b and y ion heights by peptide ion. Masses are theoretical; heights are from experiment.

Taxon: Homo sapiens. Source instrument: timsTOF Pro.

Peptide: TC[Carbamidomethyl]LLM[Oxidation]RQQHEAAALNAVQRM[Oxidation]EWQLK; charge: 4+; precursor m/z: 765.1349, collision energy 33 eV
460.23   73 "b7++"
617.32   75 "y9++"
709.86   100 "y11++"
820.41   71 "b14++"
962.48   59 "b17++"

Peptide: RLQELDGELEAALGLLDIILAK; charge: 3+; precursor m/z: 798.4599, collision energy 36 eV
406.72   77 "b7++"
444.32   43 "y4"
471.24   88 "b8++"
527.78   59 "b9++"
592.30   56 "b10++"
627.82   100 "b11++"
640.38   6 "b5"
663.34   80 "b12++"
672.43   87 "y6"
719.88   68 "b13++"
748.39   44 "b14++"
755.40   31 "b6"
785.51   38 "y7"
898.60   26 "y8"
941.47   54 "b8"
955.62   60 "y9"
975.53   52 "b18++"
998.56   59 "y19++"
1054.55   34 "b9"
1139.74   6 "y11"
1183.60   28 "b10"

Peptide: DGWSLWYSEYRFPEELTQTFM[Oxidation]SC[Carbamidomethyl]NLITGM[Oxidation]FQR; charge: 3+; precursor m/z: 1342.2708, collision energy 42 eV
446.17   56 "b4"
559.25   36 "b5"
654.30   41 "y5"
722.32   69 "b11++"
745.33   29 "b6"
755.35   100 "y6"
818.87   51 "y13++"
868.43   35 "y7"
908.39   56 "b7"
933.42   34 "y15++"
983.94   81 "y16++"
1124.47   31 "b9"
1342.62   5 "y11"
1385.61   46 "b22++"

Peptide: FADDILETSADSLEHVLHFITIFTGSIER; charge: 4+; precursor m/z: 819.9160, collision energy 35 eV
449.17   42 "b4"
512.28   100 "y9++"
561.30   43 "y5"
562.25   80 "b5"
662.35   68 "y6"
809.42   81 "y7"
1023.55   39 "y9"

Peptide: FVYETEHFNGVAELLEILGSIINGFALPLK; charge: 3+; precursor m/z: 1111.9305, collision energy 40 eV
357.25   64 "y3"
470.33   83 "y4"
541.37   27 "y5"
586.86   100 "y11++"
745.46   86 "y7"
762.34   80 "b13++"
818.89   52 "b14++"
859.50   73 "y8"
875.43   77 "b15++"
939.95   62 "b16++"
972.59   84 "y9"
996.49   90 "b17++"
1053.03   53 "b18++"
1229.73   26 "y12"

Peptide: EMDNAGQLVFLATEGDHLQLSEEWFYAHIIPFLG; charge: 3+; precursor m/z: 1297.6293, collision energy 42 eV
433.24   82 "y4"
561.20   100 "b5"
746.28   74 "b7"
859.36   89 "b8"
958.43   97 "b9"
1105.50   33 "b10"

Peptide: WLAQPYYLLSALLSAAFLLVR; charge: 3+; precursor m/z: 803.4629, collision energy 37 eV
300.17   56 "b2"
371.21   91 "b3"
499.27   100 "b4"
500.36   58 "y4"
647.42   46 "y5"
718.46   59 "y6"
789.50   46 "y7"
876.53   70 "y8"
922.45   40 "b7"
989.61   64 "y9"
1035.53   32 "b8"
1102.70   81 "y10"
1235.65   44 "b10"
1260.77   38 "y12"

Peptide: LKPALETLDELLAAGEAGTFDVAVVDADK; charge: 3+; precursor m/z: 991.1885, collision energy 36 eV
547.27   27 "y5"
668.89   46 "b12++"
704.41   82 "b13++"
768.44   39 "b15++"
832.96   24 "b16++"
868.48   100 "b17++"
896.99   40 "b18++"
931.47   19 "y9"
947.51   44 "b19++"
1078.54   31 "y10"
1236.61   17 "y12"